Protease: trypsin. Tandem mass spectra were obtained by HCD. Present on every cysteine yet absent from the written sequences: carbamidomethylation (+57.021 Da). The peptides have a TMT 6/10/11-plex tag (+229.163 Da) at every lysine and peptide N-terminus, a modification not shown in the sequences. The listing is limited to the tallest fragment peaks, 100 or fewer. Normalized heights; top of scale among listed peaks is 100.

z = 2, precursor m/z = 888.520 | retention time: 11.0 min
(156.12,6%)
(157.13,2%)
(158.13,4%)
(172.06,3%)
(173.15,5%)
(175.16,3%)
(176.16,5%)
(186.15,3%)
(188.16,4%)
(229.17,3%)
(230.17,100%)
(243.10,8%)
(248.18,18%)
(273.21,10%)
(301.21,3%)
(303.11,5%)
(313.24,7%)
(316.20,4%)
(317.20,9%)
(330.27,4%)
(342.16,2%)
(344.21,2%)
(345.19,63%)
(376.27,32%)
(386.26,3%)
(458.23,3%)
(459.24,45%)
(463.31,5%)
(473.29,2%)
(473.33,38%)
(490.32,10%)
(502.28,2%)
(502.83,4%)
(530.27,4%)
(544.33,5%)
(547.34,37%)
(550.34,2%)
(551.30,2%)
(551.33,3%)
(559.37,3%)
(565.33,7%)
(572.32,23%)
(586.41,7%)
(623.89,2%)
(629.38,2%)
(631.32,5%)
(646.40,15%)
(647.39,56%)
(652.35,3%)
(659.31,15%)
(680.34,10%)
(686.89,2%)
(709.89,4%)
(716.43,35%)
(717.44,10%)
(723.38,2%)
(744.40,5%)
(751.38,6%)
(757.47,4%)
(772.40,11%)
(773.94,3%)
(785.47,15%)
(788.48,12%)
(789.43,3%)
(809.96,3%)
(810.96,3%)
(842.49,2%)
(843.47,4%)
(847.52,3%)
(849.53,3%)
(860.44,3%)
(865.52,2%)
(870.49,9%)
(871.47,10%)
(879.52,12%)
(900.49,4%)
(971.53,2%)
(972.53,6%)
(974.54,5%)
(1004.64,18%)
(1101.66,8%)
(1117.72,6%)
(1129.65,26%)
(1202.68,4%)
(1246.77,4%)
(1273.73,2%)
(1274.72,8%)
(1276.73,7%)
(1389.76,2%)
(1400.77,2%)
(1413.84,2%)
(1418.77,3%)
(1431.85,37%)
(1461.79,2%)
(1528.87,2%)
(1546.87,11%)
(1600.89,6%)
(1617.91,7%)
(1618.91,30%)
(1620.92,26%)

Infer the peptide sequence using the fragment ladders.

A precursor at m/z 888.520 with charge 2+ means a neutral mass of 1775.025 Da.

y series | from C-terminus | start H2O + H+ (19.018):
y1 376.27: +357.25 = K(+229.16)
y2 463.31: +87.04 = S
y3 550.34: +87.03 = S
y4 647.39: +97.05 = P
y5 1004.64: +357.25 = K(+229.16)
y6 1117.72: +113.08 = L/I
y7 1246.77: +129.05 = E
y9 1431.85: +185.08 = possibly A + N, or G + Q (order not shown)
Difference between MH+ and the last y ion: 344.18 = perhaps D, after taking off the terminal +229.16

Beginning at a proton (1.007), read the b ions from the N-terminus:
b1 345.19: +344.18 = perhaps D, after taking off the terminal +229.16
b3 530.27: +185.08 = possibly A + N, or G + Q (order not shown)
b4 659.31: +129.04 = E
b5 772.40: +113.09 = L/I
b6 1129.65: +357.25 = K(+229.16)
b? 1400.77: +271.12 = possibly D + R (order not shown)
From the final b ion to the whole peptide (MH+ minus water): 357.25 = K(+229.16)

Result: [344.18][185.08]ELKPSSK, incomplete where a mass is shown. L is written for L/I.

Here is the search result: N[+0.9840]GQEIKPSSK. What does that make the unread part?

344.18 Da is [+229.1629]-N[+0.9840], whose residues add up to 344.190.
185.08 Da is GQ, whose residues add up to 185.080.
Peptide mass: 1775.040 Da (calculated).

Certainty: 0.99
Marked peaks:
230.17  cleaved tag
317.20  a1
345.19  b1
376.27  y1
463.31  y2
502.28  a3
502.83  y5^2
530.27  b3
550.34  y3
559.37  y6^2
565.33  b6^2
623.89  y7^2
629.38  y4-H2O
631.32  a4
647.39  y4
659.31  b4
716.43  y9^2
744.40  a5
772.40  b5
879.52  parent-H2O^2
1004.64  y5
1101.66  a6
1117.72  y6
1129.65  b6
1246.77  y7
1400.77  b9
1413.84  y9-H2O
1431.85  y9